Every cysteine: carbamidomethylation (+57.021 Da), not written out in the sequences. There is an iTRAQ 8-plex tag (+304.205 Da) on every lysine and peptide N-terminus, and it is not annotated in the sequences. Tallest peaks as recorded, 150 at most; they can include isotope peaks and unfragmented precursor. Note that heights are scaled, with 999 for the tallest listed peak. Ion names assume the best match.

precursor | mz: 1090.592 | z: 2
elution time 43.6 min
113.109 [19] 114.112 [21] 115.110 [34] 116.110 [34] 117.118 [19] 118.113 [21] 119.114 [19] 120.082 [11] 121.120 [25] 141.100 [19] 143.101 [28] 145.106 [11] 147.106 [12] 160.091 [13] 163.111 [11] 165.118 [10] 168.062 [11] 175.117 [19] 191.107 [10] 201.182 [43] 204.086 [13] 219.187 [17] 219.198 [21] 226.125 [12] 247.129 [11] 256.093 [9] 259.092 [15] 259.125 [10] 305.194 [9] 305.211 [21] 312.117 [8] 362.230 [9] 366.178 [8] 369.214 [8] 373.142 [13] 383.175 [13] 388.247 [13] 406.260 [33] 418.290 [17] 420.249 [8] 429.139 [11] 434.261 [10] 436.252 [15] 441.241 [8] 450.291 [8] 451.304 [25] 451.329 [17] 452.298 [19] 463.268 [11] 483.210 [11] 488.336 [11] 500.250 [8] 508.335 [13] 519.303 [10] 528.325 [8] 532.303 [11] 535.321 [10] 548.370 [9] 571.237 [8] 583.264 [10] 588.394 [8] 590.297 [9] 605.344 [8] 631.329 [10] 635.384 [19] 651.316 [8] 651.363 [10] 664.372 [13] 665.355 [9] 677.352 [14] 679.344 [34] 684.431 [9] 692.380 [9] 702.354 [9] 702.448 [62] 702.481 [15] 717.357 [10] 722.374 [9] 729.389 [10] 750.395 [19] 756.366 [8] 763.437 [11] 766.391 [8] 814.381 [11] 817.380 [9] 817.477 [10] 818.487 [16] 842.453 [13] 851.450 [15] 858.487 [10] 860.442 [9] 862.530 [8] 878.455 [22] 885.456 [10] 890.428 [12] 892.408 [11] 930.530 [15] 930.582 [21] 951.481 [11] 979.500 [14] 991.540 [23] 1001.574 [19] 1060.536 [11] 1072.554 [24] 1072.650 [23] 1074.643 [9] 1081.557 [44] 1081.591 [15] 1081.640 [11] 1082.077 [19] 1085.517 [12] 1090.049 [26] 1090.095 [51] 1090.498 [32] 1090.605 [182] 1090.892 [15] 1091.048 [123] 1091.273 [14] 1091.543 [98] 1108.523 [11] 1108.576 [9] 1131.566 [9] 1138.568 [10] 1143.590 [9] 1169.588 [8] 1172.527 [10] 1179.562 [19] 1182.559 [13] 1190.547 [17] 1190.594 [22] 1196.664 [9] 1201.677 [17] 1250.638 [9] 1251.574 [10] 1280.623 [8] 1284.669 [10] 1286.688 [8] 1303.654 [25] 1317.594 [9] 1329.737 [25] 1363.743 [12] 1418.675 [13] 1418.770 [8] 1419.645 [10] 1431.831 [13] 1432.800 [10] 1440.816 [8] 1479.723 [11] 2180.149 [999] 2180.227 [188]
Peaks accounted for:
175.117	y1 +R
702.448	y6
817.477	y7 +D
1072.650	y10 +AAL
1201.677	y11 +E
1329.737	y12 +Q
406.260	b1 +T
679.344	b4 +GSE
750.395	b5 +A
851.450	b6 +T
979.500	b7 +Q
1108.523	b8 +E
1179.562	b9 +A
1250.638	b10 +A
684.431	y6-H2O
532.303	b3-H2O
651.363	a4
1081.591	parent-H2O^2
1082.077	parent-NH3^2
305.211	whole tag
113.109	reporter ion
114.112	reporter ion
115.110	reporter ion
116.110	reporter ion
117.118	reporter ion
118.113	reporter ion
119.114	reporter ion
121.120	reporter ion
Sequence: TGSEATQEAALDTLSLLR
How sure: fairly high
Elemental formula: C85[13C]7H158N25[15N]O34; Intensity explained: 16%; Cleavages seen: 11 of 17; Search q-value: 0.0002; Precursor neutral mass: 2179.169 Da; Order not shown by the fragments: G2-E4, T13-L17

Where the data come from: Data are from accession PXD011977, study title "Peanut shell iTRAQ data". The sample originates from Arachis hypogaea. The proteins underwent trypsin digestion. Measured on TripleTOF 5600.